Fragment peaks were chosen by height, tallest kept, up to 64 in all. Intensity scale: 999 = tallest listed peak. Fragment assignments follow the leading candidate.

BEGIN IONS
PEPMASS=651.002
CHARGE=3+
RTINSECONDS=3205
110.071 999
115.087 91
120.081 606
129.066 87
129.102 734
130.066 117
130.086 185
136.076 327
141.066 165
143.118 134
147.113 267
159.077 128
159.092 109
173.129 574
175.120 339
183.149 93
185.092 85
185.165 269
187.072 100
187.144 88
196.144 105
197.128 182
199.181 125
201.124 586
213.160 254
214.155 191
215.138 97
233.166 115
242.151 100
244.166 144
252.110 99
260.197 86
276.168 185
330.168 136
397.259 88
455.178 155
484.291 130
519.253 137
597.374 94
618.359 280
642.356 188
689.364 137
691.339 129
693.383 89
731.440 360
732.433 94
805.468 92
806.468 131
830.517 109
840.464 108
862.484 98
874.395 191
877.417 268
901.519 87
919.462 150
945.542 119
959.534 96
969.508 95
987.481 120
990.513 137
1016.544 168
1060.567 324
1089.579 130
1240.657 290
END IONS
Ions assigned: 147.113: y1, 260.197: y2, 397.259: y3, 484.291: y4, 597.374: y5, 840.464: y7, 969.508: y8, 1240.657: y11, 689.364: y12(2+), 919.462: y16(2+), 201.124: b2, 129.102: y1-H2O, 130.086: y1-NH3, 173.129: a2, 330.168: SIE internal, 110.071: H immonium
Leading candidate: ISIEMHGTLEDQLSHLK
Est. probability: 99%
Intensity explained: 37%
Bond coverage: 11 of 16
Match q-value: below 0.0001
From protein: Actinin alpha 4 (ACTN4, G1TUC8)
Species: Oryctolagus cuniculus
Order not shown by the fragments: I3-M5, G7-L9, D11-Q12

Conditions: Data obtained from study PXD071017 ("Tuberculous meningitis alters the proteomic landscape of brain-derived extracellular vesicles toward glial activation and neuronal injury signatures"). Organism of origin: Oryctolagus cuniculus. Digestion enzyme: trypsin. Data acquired on Orbitrap Exploris 240.